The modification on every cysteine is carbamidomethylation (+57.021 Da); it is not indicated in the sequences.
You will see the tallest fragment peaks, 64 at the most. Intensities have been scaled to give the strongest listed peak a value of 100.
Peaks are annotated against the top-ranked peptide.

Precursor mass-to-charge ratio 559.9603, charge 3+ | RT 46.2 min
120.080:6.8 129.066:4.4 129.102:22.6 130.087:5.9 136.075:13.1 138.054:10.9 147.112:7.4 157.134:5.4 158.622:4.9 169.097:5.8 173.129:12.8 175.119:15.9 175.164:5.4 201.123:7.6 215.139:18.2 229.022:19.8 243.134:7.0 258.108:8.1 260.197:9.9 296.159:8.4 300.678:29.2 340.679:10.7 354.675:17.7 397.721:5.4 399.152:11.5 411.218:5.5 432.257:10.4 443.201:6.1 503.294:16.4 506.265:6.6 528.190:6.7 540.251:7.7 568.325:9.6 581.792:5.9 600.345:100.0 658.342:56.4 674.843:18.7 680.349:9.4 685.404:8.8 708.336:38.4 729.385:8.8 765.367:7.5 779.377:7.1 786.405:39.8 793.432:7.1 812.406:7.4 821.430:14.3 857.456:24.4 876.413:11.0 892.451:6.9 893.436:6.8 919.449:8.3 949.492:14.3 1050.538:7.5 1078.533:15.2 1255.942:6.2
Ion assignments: 175.119 y1; 432.257 y4; 503.294 y5; 600.345 y6; 300.678 y6^2; 729.385 y7; 786.405 y8; 857.456 y9; 540.251 b6; 708.336 b8; 354.675 b8^2; 821.430 b9; 411.218 b9^2; 892.451 b10; 949.492 b11; 1078.533 b12; 680.349 a8; 793.432 a9; 1050.538 a12; 129.066 AG internal; 169.097 PA internal; 173.129 SL-28 internal; 201.123 SL internal; 258.108 AGE internal
What it could be:
1. GDRGPGPALAGEPAGSLR, very strong
Monoisotopic mass: 1676.8594 Da
Mass error: -0.2 ppm
Share of listed intensity explained: 55%
Cleavages seen: 9 of 17
Protein match: Phospholipid transfer protein C2CD2L (C2CD2L, O14523)
Neutral mass: 1676.859 Da

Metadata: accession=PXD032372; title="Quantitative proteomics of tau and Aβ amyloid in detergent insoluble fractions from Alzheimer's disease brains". This one is from Homo sapiens. The sample: material: frontal cortex; clinical group: Alzheimer's disease. For digestion, trypsin was used. The mass spectrometer used was Orbitrap Eclipse, with HCD as the fragmentation method.